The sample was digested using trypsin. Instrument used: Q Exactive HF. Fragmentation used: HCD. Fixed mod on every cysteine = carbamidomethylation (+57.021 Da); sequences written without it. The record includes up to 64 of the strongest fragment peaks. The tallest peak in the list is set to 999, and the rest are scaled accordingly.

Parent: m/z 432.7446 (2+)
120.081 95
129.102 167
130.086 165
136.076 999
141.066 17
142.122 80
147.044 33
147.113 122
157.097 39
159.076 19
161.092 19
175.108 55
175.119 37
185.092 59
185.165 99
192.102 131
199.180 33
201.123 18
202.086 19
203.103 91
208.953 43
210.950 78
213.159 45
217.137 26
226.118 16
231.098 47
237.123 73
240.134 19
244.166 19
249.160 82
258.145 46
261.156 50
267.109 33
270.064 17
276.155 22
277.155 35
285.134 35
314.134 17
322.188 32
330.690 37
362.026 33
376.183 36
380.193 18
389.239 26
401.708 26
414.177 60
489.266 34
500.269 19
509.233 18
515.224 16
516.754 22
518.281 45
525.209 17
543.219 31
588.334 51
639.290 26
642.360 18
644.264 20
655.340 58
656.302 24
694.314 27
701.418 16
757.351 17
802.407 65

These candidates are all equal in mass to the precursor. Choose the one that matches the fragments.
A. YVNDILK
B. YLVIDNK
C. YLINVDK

B; YLVIDNK. b and y ions matched to peaks: 2 for A, 7 for B and 4 for C.

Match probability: 99%
Assigned peaks: 129.102 y1-18 | 130.086 y1-17 | 136.076 immonium Y | 147.113 y1 | 185.165 internal LV-28 | 213.159 internal LV | 249.160 a2 | 261.156 y2 | 277.155 b2 | 376.183 y3 | 489.266 y4 | 588.334 y5 | 701.418 y6
Further peaks fit a co-eluting peptide: YTTEFHELEK/3 at m/z 432.88, with 276.155 y2 | 389.239 y3 | 518.281 y4 | 655.340 y5 | 802.407 y6